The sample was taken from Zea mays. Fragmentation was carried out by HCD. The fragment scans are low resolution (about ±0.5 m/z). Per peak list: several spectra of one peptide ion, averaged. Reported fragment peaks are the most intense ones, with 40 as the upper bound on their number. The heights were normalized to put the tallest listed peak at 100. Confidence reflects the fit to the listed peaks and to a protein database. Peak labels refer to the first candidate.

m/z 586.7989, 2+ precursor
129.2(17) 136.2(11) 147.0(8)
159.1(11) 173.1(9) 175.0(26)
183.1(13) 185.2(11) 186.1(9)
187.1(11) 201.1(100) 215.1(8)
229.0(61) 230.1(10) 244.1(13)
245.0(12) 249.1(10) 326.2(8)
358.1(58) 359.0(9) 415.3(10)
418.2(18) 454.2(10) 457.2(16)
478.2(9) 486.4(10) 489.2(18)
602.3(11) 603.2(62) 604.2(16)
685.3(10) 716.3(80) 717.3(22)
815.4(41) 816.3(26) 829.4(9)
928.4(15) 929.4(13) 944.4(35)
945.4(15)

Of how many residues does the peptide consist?
Peptide length = 11 residues.

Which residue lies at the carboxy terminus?
R = arginine.

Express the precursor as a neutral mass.
It is 1171.583 Da, since (m/z − 1.00728) × 2 gives that value.

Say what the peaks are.
y1 175.0, a2 201.1, b2 229.0, b3 358.1, b3 M+1 359.0, y4 418.2, b4 457.2, y5 489.2, y6 603.2, y6 M+1 604.2, y7 716.3, y7 M+1 717.3, y8 815.4, y8 M+1 816.3, y9 944.4, y9 M+1 945.4

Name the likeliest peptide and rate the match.
1. DLEVINAGGER (prob. 99%)

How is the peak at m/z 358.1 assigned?
At m/z 358.1 the ion is b3, which denotes the first 3 residues (DLE), charge 1+.

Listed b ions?
b2, b3 and b4.